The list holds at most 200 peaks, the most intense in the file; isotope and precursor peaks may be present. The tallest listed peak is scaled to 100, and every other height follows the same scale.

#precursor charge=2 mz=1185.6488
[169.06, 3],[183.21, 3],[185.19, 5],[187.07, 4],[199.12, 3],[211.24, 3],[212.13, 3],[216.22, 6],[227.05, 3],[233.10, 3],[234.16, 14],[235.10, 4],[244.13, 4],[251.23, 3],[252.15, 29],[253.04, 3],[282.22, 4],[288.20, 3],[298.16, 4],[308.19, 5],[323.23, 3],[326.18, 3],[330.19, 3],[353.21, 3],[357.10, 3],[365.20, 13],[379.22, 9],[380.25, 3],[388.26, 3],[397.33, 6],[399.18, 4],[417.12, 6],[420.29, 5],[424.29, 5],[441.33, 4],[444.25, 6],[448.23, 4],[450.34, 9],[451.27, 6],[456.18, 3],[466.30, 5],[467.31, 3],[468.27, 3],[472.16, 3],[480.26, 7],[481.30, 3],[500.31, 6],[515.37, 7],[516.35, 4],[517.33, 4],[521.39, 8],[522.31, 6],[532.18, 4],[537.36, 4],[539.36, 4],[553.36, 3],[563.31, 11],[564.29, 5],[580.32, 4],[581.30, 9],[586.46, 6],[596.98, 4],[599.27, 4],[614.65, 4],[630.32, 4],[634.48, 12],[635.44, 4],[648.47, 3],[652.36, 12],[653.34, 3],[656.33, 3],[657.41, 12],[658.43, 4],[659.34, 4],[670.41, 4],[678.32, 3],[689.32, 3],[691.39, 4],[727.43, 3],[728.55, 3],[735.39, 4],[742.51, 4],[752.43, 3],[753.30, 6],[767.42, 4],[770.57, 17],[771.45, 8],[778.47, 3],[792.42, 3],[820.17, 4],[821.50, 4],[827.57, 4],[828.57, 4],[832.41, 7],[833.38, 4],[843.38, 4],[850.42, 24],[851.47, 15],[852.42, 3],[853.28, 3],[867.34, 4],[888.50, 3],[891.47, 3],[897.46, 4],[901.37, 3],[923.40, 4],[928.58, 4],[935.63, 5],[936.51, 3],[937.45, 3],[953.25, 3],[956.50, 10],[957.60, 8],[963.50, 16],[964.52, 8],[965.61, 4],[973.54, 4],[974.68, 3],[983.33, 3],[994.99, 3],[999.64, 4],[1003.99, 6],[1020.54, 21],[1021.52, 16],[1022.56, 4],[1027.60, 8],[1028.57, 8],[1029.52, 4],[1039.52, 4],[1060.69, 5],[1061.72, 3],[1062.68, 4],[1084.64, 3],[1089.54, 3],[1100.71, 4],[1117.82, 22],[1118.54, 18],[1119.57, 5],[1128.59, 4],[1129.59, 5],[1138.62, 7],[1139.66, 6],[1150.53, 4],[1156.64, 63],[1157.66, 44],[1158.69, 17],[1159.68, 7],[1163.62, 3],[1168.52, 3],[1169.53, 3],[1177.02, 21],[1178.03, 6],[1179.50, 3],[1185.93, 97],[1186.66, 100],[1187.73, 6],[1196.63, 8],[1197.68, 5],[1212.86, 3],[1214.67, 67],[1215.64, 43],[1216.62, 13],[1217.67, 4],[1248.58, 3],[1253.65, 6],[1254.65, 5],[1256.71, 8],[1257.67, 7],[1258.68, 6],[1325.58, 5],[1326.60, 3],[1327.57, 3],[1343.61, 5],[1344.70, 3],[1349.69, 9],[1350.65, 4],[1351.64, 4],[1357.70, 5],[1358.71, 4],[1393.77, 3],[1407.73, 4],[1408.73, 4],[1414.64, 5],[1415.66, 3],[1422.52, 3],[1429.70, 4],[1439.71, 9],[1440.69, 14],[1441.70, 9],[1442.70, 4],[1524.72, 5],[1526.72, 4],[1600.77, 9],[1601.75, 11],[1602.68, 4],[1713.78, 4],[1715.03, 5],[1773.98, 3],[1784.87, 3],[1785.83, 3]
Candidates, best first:
* K[Label:13C(6)15N(2)]PPLAAALGEAEPPGPVDATDLPK[Label:13C(6)15N(2)] | near certain, 99%
PTMs: a heavy SILAC label on K1 and a heavy SILAC label on K24; Formula: C94[13C]12H172N22[15N]4O34; Calculated mass: 2369.2813 Da; Mass error: +0.7 ppm; Observed mass: 2369.283 Da; Order not shown by the fragments: P3-L4, P16-V17, P23-K24
Ions assigned: {"216.22": "b_2-H2O", "234.16": "b_2", "252.15": "y_2", "365.20": "y_3", "444.25": "b_4", "480.26": "y_4", "515.37": "b_5", "563.31": "y_5-H2O", "581.30": "y_5", "586.46": "b_6", "652.36": "y_6", "653.34": "y_6 isotope", "657.41": "b_7", "658.43": "b_7 isotope", "742.51": "a_8", "752.43": "b_8-H2O", "767.42": "y_7", "770.57": "b_8", "771.45": "b_8 isotope", "827.57": "b_9", "956.50": "b_10", "963.50": "y_9", "964.52": "y_9 isotope", "999.64": "a_11", "1020.54": "y_10", "1021.52": "y_10 isotope", "1027.60": "b_11", "1117.82": "y_23++", "1138.62": "b_12-H2O", "1156.64": "b_12", "1157.66": "b_12 isotope", "1177.02": "p-H2O++", "1196.63": "y_12-H2O", "1214.67": "y_12", "1215.64": "y_12 isotope", "1253.65": "b_13", "1254.65": "b_13 isotope", "1343.61": "y_13", "1344.70": "y_13 isotope", "1407.73": "b_15", "1408.73": "b_15 isotope", "1414.64": "y_14", "1415.66": "y_14 isotope", "1526.72": "y_15-NH3", "1600.77": "y_16", "1601.75": "y_16 isotope", "1713.78": "y_17", "1784.87": "y_18", "1785.83": "y_18 isotope"}

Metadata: The sample was obtained from Homo sapiens. The instrument was Orbitrap Fusion. Expect fragment mass errors of up to 0.5 m/z.